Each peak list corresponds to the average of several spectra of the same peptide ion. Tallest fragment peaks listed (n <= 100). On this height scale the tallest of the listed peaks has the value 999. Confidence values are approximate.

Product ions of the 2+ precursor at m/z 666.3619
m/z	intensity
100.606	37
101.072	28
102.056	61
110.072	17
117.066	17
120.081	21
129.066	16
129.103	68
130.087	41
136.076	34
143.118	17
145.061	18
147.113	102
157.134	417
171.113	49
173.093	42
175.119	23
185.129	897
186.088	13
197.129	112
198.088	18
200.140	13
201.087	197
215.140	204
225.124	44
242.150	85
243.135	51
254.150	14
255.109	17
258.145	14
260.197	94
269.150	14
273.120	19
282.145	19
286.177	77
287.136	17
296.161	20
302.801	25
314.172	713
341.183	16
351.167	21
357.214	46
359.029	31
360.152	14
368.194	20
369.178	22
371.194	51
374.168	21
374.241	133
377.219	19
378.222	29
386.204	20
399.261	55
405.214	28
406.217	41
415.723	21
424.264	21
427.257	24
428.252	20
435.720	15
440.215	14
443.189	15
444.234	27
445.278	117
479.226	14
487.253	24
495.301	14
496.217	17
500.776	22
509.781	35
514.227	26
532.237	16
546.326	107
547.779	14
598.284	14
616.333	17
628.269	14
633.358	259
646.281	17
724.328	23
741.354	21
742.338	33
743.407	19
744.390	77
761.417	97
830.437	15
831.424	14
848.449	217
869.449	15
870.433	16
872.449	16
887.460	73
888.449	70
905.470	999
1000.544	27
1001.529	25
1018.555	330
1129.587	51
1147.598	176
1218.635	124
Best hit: IAEIGSQSTANLK (prob. 99%)
Chemical formula: C56H98N16O21; Explained intensity: 85%; Bonds covered: 12 of 12; Order not shown by the fragments: none
Fragment ions:
905.470 y9
185.129 b2
314.172 b3
157.134 a2
1018.555 y10
633.358 y6
848.449 y8
215.140 int EI-28
201.087 int AE
1147.598 y11
374.241 y3
1218.635 y12
445.278 y4
546.326 y5
147.113 y1
761.417 y7
260.197 y2
744.390 y7-17
286.177 a3
888.449 y9-17
129.103 y1-18
102.056 imm. E
399.261 a4
1129.587 y11-18
371.194 int AEIG
243.135 int EI
171.113 int IG
357.214 y3-17
225.124 int EI-18
173.093 int TA
130.087 y1-17
509.781 y10^2+
101.072 imm. Q
444.234 y9-18^2+
1000.544 y10-18
1001.529 y10-17
427.257 b4
500.776 y10-18^2+
374.168 int STAN
415.723 y8-18^2+
428.252 y4-17
386.204 int IGSQ
296.161 b3-18
273.120 int GSQ
743.407 y7-18
145.061 int GS
143.118 int IG-28
117.066 int GS-28
616.333 y6-17
255.109 int GSQ-18
287.136 int TAN
830.437 y8-18
360.152 int GSQS
831.424 y8-17
258.145 int IGS
186.088 int AN

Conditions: Derived from Escherichia coli. Fragmentation was done with HCD.